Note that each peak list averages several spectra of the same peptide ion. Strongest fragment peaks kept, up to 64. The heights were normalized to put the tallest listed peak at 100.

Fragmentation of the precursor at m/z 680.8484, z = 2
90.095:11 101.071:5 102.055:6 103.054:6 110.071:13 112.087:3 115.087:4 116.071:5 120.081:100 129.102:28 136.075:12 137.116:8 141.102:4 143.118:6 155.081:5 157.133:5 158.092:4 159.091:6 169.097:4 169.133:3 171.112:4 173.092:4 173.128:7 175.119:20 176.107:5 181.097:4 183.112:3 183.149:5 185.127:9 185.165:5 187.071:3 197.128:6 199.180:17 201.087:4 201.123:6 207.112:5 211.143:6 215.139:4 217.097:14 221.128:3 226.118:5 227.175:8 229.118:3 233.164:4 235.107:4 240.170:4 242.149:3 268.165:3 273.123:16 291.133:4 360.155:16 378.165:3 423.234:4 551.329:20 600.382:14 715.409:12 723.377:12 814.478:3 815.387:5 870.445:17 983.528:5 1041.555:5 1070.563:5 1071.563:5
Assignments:
175.119 y1
423.234 y3
551.329 y4
723.377 y6
870.445 y7
983.528 y8
1070.563 y9
291.133 b2
378.165 b3
158.092 y1-17
273.123 b2-18
360.155 b3-18
116.071 a1
173.128 SL-28 internal
183.112 SL-18 internal
201.123 SL internal
207.112 FS-28 internal
217.097 FS-18 internal
235.107 FS internal
112.087 Imm-R-17
120.081 Imm-F
1071.563 y9 isotope
Peptide call: (+42.01)-TFSLFGDKFTR
Confidence: confident
Not ruled out: none in contention
Modifications: acetylation on the N-terminus | Molecular formula: C64H93N15O18 | Explained intensity: 51% | Protein: Valine--pyruvate aminotransferase (avtA, P09053) | Protein positions: 2-12 | Order not fixed by the main ion series: T1-F2, G6-D7, F9-T10

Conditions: This one is from Escherichia coli. Precursor fragmentation: HCD.